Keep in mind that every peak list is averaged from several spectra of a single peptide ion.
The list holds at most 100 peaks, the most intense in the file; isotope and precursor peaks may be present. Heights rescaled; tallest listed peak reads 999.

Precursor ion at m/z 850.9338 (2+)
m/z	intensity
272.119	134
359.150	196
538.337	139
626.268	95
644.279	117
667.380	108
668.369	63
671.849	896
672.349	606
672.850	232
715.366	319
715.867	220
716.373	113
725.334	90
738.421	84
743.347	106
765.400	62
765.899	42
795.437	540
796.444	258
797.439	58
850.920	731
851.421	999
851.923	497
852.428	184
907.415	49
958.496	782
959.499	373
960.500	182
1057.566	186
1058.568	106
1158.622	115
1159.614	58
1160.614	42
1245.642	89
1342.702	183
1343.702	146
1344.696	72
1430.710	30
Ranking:
#1 GDVSPSTVYGAEHLLR (prob. 99%)
Mods: none
Monoisotopic mass: 1699.8529 Da
Matched intensity: 97%
Bonds covered: 10 of 15
Fragment annotation: 538.34 = y4; 667.38 = y5; 738.42 = y6; 795.44 = y7; 958.50 = y8; 1057.57 = y9; 1158.62 = y10; 1245.64 = y11; 1342.70 = y12; 671.85 = y12++; 715.37 = y13++; 272.12 = b3; 359.15 = b4; 644.28 = b7; 743.35 = b8; 626.27 = b7-H2O; 725.33 = b8-H2O; 850.92 = prec++; 672.35 = y12++ isotope; 672.85 = y12++ 2nd isotope; 715.87 = y13++ isotope; 716.37 = y13++ 2nd isotope; 796.44 = y7 isotope; 797.44 = y7 2nd isotope; 851.42 = prec++ isotope; 851.92 = prec++ 2nd isotope; 852.43 = prec++ 3rd isotope; 959.50 = y8 isotope; 960.50 = y8 2nd isotope; 1058.57 = y9 isotope; 1159.61 = y10 isotope; 1160.61 = y10 2nd isotope; 1343.70 = y12 isotope; 1344.70 = y12 2nd isotope

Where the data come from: The origin of the sample is Zea mays. The data were collected using CID fragmentation.